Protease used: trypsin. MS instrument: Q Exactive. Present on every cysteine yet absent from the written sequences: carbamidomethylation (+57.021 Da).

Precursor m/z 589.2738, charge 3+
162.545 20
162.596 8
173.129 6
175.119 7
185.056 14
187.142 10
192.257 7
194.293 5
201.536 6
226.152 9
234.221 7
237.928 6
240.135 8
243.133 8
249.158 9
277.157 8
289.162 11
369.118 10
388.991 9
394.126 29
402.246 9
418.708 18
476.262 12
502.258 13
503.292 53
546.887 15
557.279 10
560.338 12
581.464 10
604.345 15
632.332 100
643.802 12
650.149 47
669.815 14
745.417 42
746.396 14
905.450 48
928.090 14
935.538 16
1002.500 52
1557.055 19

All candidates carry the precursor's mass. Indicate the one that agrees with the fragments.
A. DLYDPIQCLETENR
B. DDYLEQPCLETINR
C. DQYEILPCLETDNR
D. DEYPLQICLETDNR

It is B, DDYLEQPCLETINR. Matched b and y ions: 2 for A, 9 for B, 2 for C and 2 for D.

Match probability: 99%
Ion assignments: 175.12 is y1, 289.16 is y2, 402.25 is y3, 503.29 is y4, 632.33 is y5, 745.42 is y6, 905.45 is y7, 1002.50 is y8, 394.13 is b3, 557.28 is y9-NH3 2+, 243.13 is int LE